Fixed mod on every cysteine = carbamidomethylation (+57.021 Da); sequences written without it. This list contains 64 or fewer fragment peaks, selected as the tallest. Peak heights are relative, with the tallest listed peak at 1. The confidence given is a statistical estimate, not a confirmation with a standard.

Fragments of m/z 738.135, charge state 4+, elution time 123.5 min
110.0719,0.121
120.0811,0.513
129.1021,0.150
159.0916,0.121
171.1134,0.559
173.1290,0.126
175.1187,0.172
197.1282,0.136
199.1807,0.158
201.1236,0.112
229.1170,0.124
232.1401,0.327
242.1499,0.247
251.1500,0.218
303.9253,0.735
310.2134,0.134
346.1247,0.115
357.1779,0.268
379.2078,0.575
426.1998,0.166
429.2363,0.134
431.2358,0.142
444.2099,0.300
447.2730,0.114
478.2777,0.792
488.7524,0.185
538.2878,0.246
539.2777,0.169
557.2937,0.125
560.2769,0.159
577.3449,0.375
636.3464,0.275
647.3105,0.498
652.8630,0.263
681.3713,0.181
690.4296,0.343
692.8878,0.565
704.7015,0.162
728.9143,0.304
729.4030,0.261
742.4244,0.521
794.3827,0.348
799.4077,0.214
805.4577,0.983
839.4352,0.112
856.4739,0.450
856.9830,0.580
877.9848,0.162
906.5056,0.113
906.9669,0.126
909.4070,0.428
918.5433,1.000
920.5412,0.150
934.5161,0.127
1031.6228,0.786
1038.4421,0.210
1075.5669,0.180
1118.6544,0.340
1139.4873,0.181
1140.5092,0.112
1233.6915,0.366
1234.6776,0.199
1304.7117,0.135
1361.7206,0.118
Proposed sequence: LHFEALQHVPVLVLDVTEDFSENAAR
Conf.: high
Alternatives: none
Explained intensity: 42% | Bond coverage: 16 of 25 | Protein's organism: Mus musculus
Explained peaks:
- Imm-H, 110.0719
- Imm-F, 120.0811
- y1, 175.1187
- b2, 251.1500
- internal PVL, 310.2134
- internal TED, 346.1247
- internal LQH, 379.2078
- internal LDVT, 429.2363
- y4, 431.2358
- internal LQHV, 478.2777
- b8²⁺, 488.7524
- b9²⁺, 538.2878
- y5, 560.2769
- b11²⁺, 636.3464
- y6, 647.3105
- b12²⁺, 692.8878
- b13²⁺, 742.4244
- y7, 794.3827
- b7, 839.4352
- b15²⁺, 856.4739
- b15²⁺ iso1, 856.9830
- y8, 909.4070
- y9, 1038.4421
- b9, 1075.5669
- y10, 1139.4873

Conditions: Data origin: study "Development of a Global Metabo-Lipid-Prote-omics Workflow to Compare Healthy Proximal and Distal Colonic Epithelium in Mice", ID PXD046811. The sample was taken from Mus musculus. Conditions of this sample: genotype: wild type; health: healthy. Protease: trypsin. Fragment spectra were generated by HCD and measured on Q Exactive HF-X.